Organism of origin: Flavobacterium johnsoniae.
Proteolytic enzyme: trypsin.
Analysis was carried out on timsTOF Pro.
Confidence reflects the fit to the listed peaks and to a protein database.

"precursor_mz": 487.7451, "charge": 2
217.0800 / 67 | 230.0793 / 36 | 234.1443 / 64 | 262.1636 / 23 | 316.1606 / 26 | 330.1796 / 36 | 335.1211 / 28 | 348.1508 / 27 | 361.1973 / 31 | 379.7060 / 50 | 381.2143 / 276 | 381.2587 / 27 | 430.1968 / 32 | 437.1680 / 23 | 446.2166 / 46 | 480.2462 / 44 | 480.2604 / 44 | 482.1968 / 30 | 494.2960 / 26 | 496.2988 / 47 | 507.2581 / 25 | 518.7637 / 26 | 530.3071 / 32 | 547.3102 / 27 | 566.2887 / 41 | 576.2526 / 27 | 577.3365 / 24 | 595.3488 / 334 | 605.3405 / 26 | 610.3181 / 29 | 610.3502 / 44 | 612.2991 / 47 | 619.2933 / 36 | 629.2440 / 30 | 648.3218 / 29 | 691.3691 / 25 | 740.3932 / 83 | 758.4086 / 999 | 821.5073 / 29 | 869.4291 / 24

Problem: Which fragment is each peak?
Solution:
* 234.1443 = y2 +SK
* 381.2143 = y3 +F
* 494.2960 = y4 +L
* 595.3488 = y5 +T
* 758.4086 = y6 +Y
* 379.7060 = y6^2
* 217.0800 = b2 +SE
* 577.3365 = y5-18
* 740.3932 = y6-18
* 869.4291 = y7-18

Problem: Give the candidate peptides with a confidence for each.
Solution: SEYTLFSK (prob. 99%)